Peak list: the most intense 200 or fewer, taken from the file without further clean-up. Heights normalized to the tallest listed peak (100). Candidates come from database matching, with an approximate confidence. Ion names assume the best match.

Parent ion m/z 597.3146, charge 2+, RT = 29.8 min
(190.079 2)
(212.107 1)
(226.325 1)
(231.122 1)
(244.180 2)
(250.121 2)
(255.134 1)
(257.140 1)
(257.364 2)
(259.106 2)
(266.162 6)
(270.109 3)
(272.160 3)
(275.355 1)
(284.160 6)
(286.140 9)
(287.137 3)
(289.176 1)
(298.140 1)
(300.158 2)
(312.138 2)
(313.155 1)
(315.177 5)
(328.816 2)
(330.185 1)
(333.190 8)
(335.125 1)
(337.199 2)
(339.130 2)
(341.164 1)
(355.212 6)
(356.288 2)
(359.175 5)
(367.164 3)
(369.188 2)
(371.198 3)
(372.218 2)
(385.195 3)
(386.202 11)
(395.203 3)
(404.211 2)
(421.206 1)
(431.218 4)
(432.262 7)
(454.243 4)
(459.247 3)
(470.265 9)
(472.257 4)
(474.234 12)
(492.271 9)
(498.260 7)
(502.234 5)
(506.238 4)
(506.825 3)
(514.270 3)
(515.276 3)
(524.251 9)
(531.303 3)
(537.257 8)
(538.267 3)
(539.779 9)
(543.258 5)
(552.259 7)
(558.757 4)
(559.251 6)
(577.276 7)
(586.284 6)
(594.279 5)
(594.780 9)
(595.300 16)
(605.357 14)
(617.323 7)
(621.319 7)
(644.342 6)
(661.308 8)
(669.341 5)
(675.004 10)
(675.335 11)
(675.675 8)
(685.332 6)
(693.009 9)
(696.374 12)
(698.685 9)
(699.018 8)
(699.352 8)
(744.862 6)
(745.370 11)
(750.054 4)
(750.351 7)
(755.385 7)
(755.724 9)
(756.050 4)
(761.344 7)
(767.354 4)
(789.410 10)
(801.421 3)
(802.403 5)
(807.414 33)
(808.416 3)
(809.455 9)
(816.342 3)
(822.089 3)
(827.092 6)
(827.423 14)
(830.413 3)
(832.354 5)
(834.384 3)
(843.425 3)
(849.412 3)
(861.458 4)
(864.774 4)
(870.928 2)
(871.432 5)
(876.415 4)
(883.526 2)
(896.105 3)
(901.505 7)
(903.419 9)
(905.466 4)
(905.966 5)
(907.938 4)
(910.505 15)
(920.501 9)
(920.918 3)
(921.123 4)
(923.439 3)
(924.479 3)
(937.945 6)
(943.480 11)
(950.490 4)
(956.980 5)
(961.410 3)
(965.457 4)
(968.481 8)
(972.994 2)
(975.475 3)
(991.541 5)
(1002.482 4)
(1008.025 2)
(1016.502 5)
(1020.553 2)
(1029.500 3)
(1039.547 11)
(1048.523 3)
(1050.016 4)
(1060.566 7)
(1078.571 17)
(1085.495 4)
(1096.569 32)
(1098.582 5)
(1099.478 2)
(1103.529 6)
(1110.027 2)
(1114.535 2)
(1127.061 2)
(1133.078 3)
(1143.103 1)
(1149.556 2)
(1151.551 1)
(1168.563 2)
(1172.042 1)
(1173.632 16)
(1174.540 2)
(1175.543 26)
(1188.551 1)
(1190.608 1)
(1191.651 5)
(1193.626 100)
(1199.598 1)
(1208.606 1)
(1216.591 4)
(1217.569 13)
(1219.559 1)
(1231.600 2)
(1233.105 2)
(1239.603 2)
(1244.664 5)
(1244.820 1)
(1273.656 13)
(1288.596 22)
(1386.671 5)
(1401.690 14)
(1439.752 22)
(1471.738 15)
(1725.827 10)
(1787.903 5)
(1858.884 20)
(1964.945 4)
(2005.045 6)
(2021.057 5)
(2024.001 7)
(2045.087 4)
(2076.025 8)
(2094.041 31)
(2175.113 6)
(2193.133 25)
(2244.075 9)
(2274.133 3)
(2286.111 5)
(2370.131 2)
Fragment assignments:
m/z 333.190: y2
m/z 432.262: y3
m/z 696.374: y5
m/z 809.455: y6
m/z 910.505: y7
m/z 1039.547: y8
m/z 1096.569: y9
m/z 498.260: b5
m/z 1078.571: y9-H2O
m/z 539.779: y9-H2O(2+)
m/z 367.164: b4-H2O
m/z 843.425: b8-H2O
m/z 1029.500: b9-H2O
m/z 470.265: a5
m/z 1193.626: p
Putative IDs:
  PGETLTYVWK	0.90
Formula: C57H84N12O16; Theoretical neutral mass: 1192.6128 Da; Bond coverage: 7 of 9; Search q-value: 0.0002; Source protein: Ceruloplasmin (CP, P00450); Position in protein: 851-860; Protein's organism: Homo sapiens; Measured neutral mass: 1192.615 Da; Peptide ends: one end was not made by the enzyme; Order not shown by the fragments: T6-Y7, W9-K10

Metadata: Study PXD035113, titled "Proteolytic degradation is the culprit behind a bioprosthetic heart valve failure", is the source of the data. This one is from Homo sapiens. Enzyme used for proteolysis: trypsin. The measurements were made on maXis.